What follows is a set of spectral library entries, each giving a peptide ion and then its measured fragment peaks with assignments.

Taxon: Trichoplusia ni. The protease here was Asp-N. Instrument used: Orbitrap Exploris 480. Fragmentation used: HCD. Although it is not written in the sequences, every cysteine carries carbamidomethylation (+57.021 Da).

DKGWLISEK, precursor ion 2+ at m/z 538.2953
pic 120.081 intensité 0.09
pic 129.102 intensité 1.00 [y1-18]
pic 130.050 intensité 0.01
pic 130.087 intensité 0.09 [y1-17]
pic 133.061 intensité 0.01
pic 136.076 intensité 0.02
pic 139.087 intensité 0.02
pic 141.102 intensité 0.03
pic 147.113 intensité 0.18 [y1]
pic 157.098 intensité 0.01
pic 159.092 intensité 0.02 [imm(W)]
pic 169.098 intensité 0.02
pic 175.119 intensité 0.02
pic 184.108 intensité 0.08
pic 189.088 intensité 0.01 [int(SE-28)]
pic 196.108 intensité 0.02
pic 198.124 intensité 0.04
pic 199.108 intensité 0.02
pic 201.123 intensité 0.02 [int(IS)]
pic 209.092 intensité 0.20
pic 214.119 intensité 0.04
pic 217.082 intensité 0.02 [int(SE)]
pic 226.119 intensité 0.27 [b2-18]
pic 226.155 intensité 0.01
pic 227.103 intensité 0.05 [b2-17]
pic 240.135 intensité 0.05
pic 244.109 intensité 0.09 [int(GW)]
pic 244.129 intensité 0.11 [b2]
pic 258.145 intensité 0.06 [y2-18]
pic 272.174 intensité 0.03 [int(WL-28)]
pic 276.156 intensité 0.06 [y2]
pic 283.141 intensité 0.03 [b3-18]
pic 300.171 intensité 0.02 [int(WL)]
pic 301.151 intensité 0.04 [b3]
pic 345.177 intensité 0.02 [y3-18]
pic 357.192 intensité 0.19 [int(GWL)]
pic 363.188 intensité 0.33 [y3]
pic 400.198 intensité 0.02
pic 442.173 intensité 0.02
pic 442.284 intensité 0.02
pic 458.263 intensité 0.02 [y4-18]
pic 459.235 intensité 0.05 [a4]
pic 470.277 intensité 0.02 [int(GWLI)]
pic 472.268 intensité 0.02 [y8-17^2]
pic 476.272 intensité 0.18 [y4]
pic 480.780 intensité 0.11 [y8^2]
pic 485.770 intensité 0.04
pic 487.230 intensité 0.04 [b4]
pic 520.281 intensité 0.01
pic 520.776 intensité 0.02
pic 529.286 intensité 0.04 [prec-18^2]
pic 555.258 intensité 0.02
pic 572.320 intensité 0.03 [a5]
pic 582.305 intensité 0.01 [b5-18]
pic 589.298 intensité 0.01
pic 589.356 intensité 0.17 [y5]
pic 600.313 intensité 0.05 [b5]
pic 643.356 intensité 0.03
pic 685.403 intensité 0.02 [a6]
pic 713.401 intensité 0.03 [b6]
pic 775.437 intensité 0.11 [y6]
pic 814.448 intensité 0.03 [y7-18]
pic 832.457 intensité 0.66 [y7]
pic 929.473 intensité 0.02 [b8]
Assignment confidence: 99%

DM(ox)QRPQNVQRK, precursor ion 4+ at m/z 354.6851
pic 129.102 intensité 0.52 [y1-18]
pic 130.086 intensité 0.12 [y1-17]
pic 136.040 intensité 0.16
pic 139.050 intensité 0.55
pic 147.113 intensité 0.10 [y1]
pic 153.066 intensité 0.14
pic 156.077 intensité 0.10
pic 171.077 intensité 0.27
pic 175.119 intensité 0.19
pic 181.061 intensité 0.31
pic 182.045 intensité 0.63
pic 199.071 intensité 0.30 [b2-64]
pic 226.118 intensité 0.15
pic 265.674 intensité 0.15 [y4^2]
pic 268.141 intensité 0.41
pic 284.913 intensité 0.12
pic 285.165 intensité 0.17
pic 303.178 intensité 0.18
pic 303.214 intensité 0.19 [y2]
pic 312.425 intensité 0.13
pic 315.168 intensité 0.12
pic 319.424 intensité 0.16
pic 322.188 intensité 0.12
pic 323.680 intensité 0.33
pic 323.931 intensité 0.28
pic 325.670 intensité 0.51
pic 325.920 intensité 0.46
pic 329.926 intensité 0.35
pic 330.176 intensité 0.30
pic 334.432 intensité 0.11
pic 338.685 intensité 0.35 [prec-64^4]
pic 338.936 intensité 0.10 [prec-64^4 isotope]
pic 342.537 intensité 0.35 [y8^3]
pic 373.543 intensité 0.10
pic 373.873 intensité 0.34
pic 378.211 intensité 0.17 [y6-17^2]
pic 379.548 intensité 1.00
pic 382.220 intensité 0.15 [int(QRP)]
pic 385.220 intensité 0.18 [y9^3]
pic 388.549 intensité 0.11
pic 391.193 intensité 0.12
pic 396.869 intensité 0.10
pic 407.561 intensité 0.09
pic 412.903 intensité 0.12
pic 414.245 intensité 0.27 [y3-17]
pic 417.734 intensité 0.17
pic 431.273 intensité 0.81 [y3]
pic 435.252 intensité 0.45 [y7^2]
pic 441.257 intensité 0.10
pic 450.283 intensité 0.11
pic 493.251 intensité 0.13
pic 496.265 intensité 0.09 [int(RPQN)]
pic 504.769 intensité 0.19
pic 510.280 intensité 0.11 [int(QRPQ)]
pic 530.341 intensité 0.31 [y4]
pic 543.264 intensité 0.13
pic 560.304 intensité 0.18
pic 568.819 intensité 0.46 [y9-17^2]
pic 578.342 intensité 0.11
pic 582.323 intensité 0.24
pic 607.296 intensité 0.21
pic 627.359 intensité 0.11 [y5-17]
pic 644.386 intensité 0.31 [y5]
pic 772.442 intensité 0.14 [y6]
Assignment confidence: 99%

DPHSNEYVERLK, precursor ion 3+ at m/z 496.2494
pic 120.081 intensité 0.04
pic 129.102 intensité 0.25 [y1-18]
pic 130.050 intensité 0.04
pic 130.087 intensité 0.03 [y1-17]
pic 136.076 intensité 1.00 [imm(Y)]
pic 138.066 intensité 0.04
pic 147.113 intensité 0.04 [y1]
pic 166.062 intensité 0.06
pic 185.093 intensité 0.05 [a2]
pic 201.124 intensité 0.05
pic 225.099 intensité 0.08 [int(HS)]
pic 226.156 intensité 0.04
pic 235.120 intensité 0.13 [int(PH)]
pic 269.125 intensité 0.06
pic 273.175 intensité 0.04 [y4^2]
pic 283.122 intensité 0.03
pic 322.709 intensité 0.09 [y5^2]
pic 326.639 intensité 0.04
pic 332.138 intensité 0.04 [b3-18]
pic 339.142 intensité 0.04 [int(HSN)]
pic 340.636 intensité 0.03 [b6^2]
pic 350.147 intensité 0.04 [b3]
pic 357.192 intensité 0.03
pic 404.241 intensité 0.05 [y6^2]
pic 416.298 intensité 0.07 [y3]
pic 417.247 intensité 0.04
pic 418.182 intensité 0.04
pic 419.553 intensité 0.06
pic 425.556 intensité 0.10 [y10^3]
pic 450.173 intensité 0.04
pic 452.235 intensité 0.06
pic 457.904 intensité 0.11 [y11^3]
pic 464.772 intensité 0.04
pic 468.183 intensité 0.19 [int(HSNE)]
pic 516.315 intensité 0.08
pic 527.332 intensité 0.09 [y4-18]
pic 528.325 intensité 0.07
pic 544.264 intensité 0.05
pic 545.341 intensité 0.47 [y4]
pic 551.221 intensité 0.04 [b5]
pic 555.254 intensité 0.09
pic 560.292 intensité 0.04 [y9-18^2]
pic 565.234 intensité 0.22 [int(PHSNE)]
pic 569.298 intensité 0.13 [y9^2]
pic 573.262 intensité 0.14
pic 573.739 intensité 0.05
pic 580.349 intensité 0.06
pic 580.550 intensité 0.04
pic 600.310 intensité 0.34
pic 626.399 intensité 0.03 [y5-18]
pic 627.387 intensité 0.07 [y5-17]
pic 628.823 intensité 0.06 [y10-18^2]
pic 631.247 intensité 0.05
pic 637.828 intensité 0.14 [y10^2]
pic 644.410 intensité 0.65 [y5]
pic 662.257 intensité 0.03 [b6-18]
pic 680.263 intensité 0.19 [b6]
pic 728.302 intensité 0.08 [int(PHSNEY)]
pic 752.333 intensité 0.03
pic 761.332 intensité 0.03
pic 807.474 intensité 0.16 [y6]
pic 949.402 intensité 0.03
pic 1050.563 intensité 0.03 [y8]
pic 1137.594 intensité 0.04 [y9]
Assignment confidence: 99%

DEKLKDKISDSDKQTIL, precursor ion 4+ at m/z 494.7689
pic 120.081 intensité 0.09
pic 129.102 intensité 0.87
pic 132.102 intensité 1.00 [y1]
pic 133.061 intensité 0.05
pic 136.076 intensité 0.09
pic 167.118 intensité 0.08
pic 169.134 intensité 0.10
pic 181.061 intensité 0.05
pic 187.145 intensité 0.14
pic 201.124 intensité 0.06 [int(IS)]
pic 217.082 intensité 0.24 [a2]
pic 226.119 intensité 0.06
pic 240.135 intensité 0.08
pic 245.076 intensité 0.11 [b2]
pic 422.471 intensité 0.06
pic 426.727 intensité 0.10
pic 429.245 intensité 0.11 [b7^2]
pic 433.728 intensité 0.05
pic 450.495 intensité 0.05
pic 468.247 intensité 0.07 [b4-18]
pic 471.786 intensité 0.10
pic 476.779 intensité 0.08 [b8-18^2]
pic 477.274 intensité 0.05 [b8-17^2]
pic 485.782 intensité 0.22 [b8^2]
pic 486.257 intensité 0.07 [b4]
pic 529.294 intensité 0.07
pic 529.608 intensité 0.06
pic 534.950 intensité 0.10
pic 535.278 intensité 0.12
pic 538.279 intensité 0.11
pic 540.953 intensité 0.12
pic 541.288 intensité 0.14
pic 544.283 intensité 0.09 [b14^3]
pic 562.962 intensité 0.05
pic 563.291 intensité 0.09
pic 565.960 intensité 0.05
pic 566.286 intensité 0.12
pic 566.962 intensité 0.10
pic 568.632 intensité 0.12
pic 571.961 intensité 0.23
pic 577.965 intensité 0.17 [b15^3]
pic 578.299 intensité 0.23 [b10-17^2]
pic 579.749 intensité 0.06
pic 579.949 intensité 0.06
pic 586.813 intensité 0.07 [b10^2]
pic 600.324 intensité 0.07
pic 600.654 intensité 0.16
pic 606.328 intensité 0.14
pic 630.332 intensité 0.06 [b11^2]
pic 657.358 intensité 0.08
pic 684.880 intensité 0.05
pic 687.844 intensité 0.21 [b12^2]
pic 696.357 intensité 0.22
pic 727.898 intensité 0.06
pic 742.886 intensité 0.05 [b13-18^2]
pic 751.891 intensité 0.20 [b13^2]
pic 760.402 intensité 0.07
pic 806.918 intensité 0.05 [b14-18^2]
pic 807.414 intensité 0.08 [b14-17^2]
pic 815.921 intensité 0.12 [b14^2]
pic 847.419 intensité 0.08
pic 857.455 intensité 0.05
pic 857.939 intensité 0.11
pic 866.444 intensité 0.08 [b15^2]
Assignment confidence: 99%